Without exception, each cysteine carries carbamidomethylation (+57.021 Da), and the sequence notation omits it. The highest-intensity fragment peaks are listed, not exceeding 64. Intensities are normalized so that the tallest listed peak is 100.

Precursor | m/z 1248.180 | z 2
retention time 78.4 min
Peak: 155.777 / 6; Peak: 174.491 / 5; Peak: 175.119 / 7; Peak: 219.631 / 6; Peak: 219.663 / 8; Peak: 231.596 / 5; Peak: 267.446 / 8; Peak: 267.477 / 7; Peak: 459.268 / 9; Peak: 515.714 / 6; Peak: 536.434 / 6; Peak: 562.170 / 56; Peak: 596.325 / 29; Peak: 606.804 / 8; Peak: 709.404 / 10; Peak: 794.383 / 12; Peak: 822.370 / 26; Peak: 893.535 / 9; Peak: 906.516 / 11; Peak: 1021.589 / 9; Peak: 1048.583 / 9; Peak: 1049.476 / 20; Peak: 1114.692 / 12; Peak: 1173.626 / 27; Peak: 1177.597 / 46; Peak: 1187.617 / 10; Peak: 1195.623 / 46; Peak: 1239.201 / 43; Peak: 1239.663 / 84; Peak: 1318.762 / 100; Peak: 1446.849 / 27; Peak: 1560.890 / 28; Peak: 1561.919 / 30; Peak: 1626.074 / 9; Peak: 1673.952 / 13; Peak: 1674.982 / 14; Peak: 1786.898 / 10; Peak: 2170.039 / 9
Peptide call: (-17.03)-QTTSNLGHLNKPSIQALIHGLNR [0.90]
Chemical formula: C108H179N35O33 | Bond coverage: 10 of 22 | Protein match: 26S proteasome non-ATPase regulatory subunit 14 (PSMD14, O00487) | Observed mass: 2494.345 Da | Residues whose order the peaks leave open: Q1-H8, P12-I14, A16-L17, G20-N22
Explained peaks:
Peak: 155.777 / 6 <unknown>; Peak: 174.491 / 5 <unknown>; Peak: 175.119 / 7 <y(1)>; Peak: 219.631 / 6 <unknown>; Peak: 219.663 / 8 <unknown>; Peak: 231.596 / 5 <unknown>; Peak: 267.446 / 8 <unknown>; Peak: 267.477 / 7 <unknown>; Peak: 459.268 / 9 <y(4)>; Peak: 515.714 / 6 <unknown>; Peak: 536.434 / 6 <unknown>; Peak: 562.170 / 56 <unknown>; Peak: 596.325 / 29 <y(5)>; Peak: 606.804 / 8 <unknown>; Peak: 709.404 / 10 <y(6)>; Peak: 794.383 / 12 <a(8)>; Peak: 822.370 / 26 <b(8)>; Peak: 893.535 / 9 <y(8)>; Peak: 906.516 / 11 <unknown>; Peak: 1021.589 / 9 <y(9)>; Peak: 1048.583 / 9 <unknown>; Peak: 1049.476 / 20 <unknown>; Peak: 1114.692 / 12 <unknown>; Peak: 1173.626 / 27 <unknown>; Peak: 1177.597 / 46 <b(11)>; Peak: 1187.617 / 10 <unknown>; Peak: 1195.623 / 46 <unknown>; Peak: 1239.201 / 43 <unknown>; Peak: 1239.663 / 84 <p-NH3++>; Peak: 1318.762 / 100 <y(12)>; Peak: 1446.849 / 27 <y(13)>; Peak: 1560.890 / 28 <y(14)>; Peak: 1561.919 / 30 <unknown>; Peak: 1626.074 / 9 <unknown>; Peak: 1673.952 / 13 <y(15)>; Peak: 1674.982 / 14 <unknown>; Peak: 1786.898 / 10 <unknown>; Peak: 2170.039 / 9 <unknown>

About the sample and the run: The sample was sourced from Homo sapiens. Sample conditions: strain: NB4; material: cells; medium: RPMI-1640; method: label-free nanoLC-MS/MS, Q Exactive, Top10 HCD. The proteins were cleaved with trypsin. Fragmentation was done with HCD.